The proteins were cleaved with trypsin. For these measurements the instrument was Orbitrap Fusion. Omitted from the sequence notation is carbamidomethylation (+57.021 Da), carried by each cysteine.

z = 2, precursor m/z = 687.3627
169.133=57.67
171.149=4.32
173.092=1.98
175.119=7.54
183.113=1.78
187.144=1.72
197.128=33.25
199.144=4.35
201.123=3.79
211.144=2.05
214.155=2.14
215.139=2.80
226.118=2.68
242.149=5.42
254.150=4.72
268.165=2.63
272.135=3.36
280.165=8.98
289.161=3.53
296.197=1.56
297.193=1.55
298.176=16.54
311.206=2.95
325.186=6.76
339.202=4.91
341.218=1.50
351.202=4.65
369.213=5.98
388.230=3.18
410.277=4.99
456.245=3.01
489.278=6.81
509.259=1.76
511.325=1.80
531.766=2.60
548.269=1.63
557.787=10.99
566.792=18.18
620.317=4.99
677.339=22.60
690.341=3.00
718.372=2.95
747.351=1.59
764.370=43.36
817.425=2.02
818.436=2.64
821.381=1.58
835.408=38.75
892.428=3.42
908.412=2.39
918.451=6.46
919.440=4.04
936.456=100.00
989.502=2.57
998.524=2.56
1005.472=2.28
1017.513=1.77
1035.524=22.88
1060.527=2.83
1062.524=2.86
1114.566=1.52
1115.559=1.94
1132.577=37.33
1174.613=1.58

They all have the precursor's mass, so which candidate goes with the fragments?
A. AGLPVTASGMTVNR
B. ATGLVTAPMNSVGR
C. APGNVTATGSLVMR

(A)
Matches (b and y ions) = 14 for A, 2 for B and 2 for C.

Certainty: firm, 99%
Fragment ions:
- 169.133: PV-CO internal
- 173.092: TA internal
- 175.119: y1
- 183.113: VT-H2O internal
- 197.128: PV internal
- 201.123: VT internal
- 211.144: LP internal
- 214.155: a3
- 242.149: b3
- 268.165: GLP internal
- 272.135: y2-NH3
- 280.165: PVT-H2O internal
- 289.161: y2
- 298.176: PVT internal
- 311.206: a4
- 339.202: b4
- 369.213: PVTA internal
- 388.230: y3
- 456.245: PVTAS internal
- 489.278: y4
- 509.259: y10-H2O++
- 557.787: y11-H2O++
- 566.792: y11++
- 620.317: y5
- 677.339: y6
- 747.351: y7-NH3
- 764.370: y7
- 835.408: y8
- 918.451: y9-H2O
- 936.456: y9
- 1017.513: y10-H2O
- 1035.524: y10
- 1114.566: y11-H2O
- 1115.559: y11-NH3
- 1132.577: y11